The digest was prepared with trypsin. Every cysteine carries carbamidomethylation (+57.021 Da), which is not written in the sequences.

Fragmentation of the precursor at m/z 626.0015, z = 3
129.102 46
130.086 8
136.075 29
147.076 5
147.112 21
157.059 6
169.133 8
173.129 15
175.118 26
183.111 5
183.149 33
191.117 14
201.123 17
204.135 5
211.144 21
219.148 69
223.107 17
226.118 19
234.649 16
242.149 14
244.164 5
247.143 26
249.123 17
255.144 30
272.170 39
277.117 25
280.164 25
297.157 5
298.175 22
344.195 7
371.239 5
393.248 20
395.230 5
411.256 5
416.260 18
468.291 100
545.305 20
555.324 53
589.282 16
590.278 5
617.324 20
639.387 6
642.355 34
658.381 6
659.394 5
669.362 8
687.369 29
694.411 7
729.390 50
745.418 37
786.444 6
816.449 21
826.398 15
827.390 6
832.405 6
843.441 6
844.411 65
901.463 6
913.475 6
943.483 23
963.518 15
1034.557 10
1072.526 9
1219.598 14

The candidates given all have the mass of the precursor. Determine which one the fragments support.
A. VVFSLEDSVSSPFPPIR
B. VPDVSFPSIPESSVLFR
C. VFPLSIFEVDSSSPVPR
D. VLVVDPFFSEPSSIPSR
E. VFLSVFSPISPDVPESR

Option C, VFPLSIFEVDSSSPVPR.

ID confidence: confident
Annotated peaks: 173.13 int. LS-CO | 175.12 y1 | 183.11 int. LS-H2O | 183.15 int. PL-CO | 201.12 int. LS | 211.14 int. PL | 219.15 a2 | 234.65 y4++ | 247.14 b2 | 249.12 int. FE-CO | 255.14 y2-NH3 | 272.17 y2 | 277.12 int. FE | 280.16 int. PLS-H2O | 298.18 int. PLS | 344.20 b3 | 371.24 y3 | 411.26 int. PLSI | 468.29 y4 | 555.32 y5 | 639.39 b6-H2O | 642.36 y6 | 687.37 int. PLSIFE | 729.39 y7 | 786.44 b7-H2O | 826.40 y8-H2O | 827.39 y8-NH3 | 844.41 y8 | 943.48 y9 | 1072.53 y10 | 1219.60 y11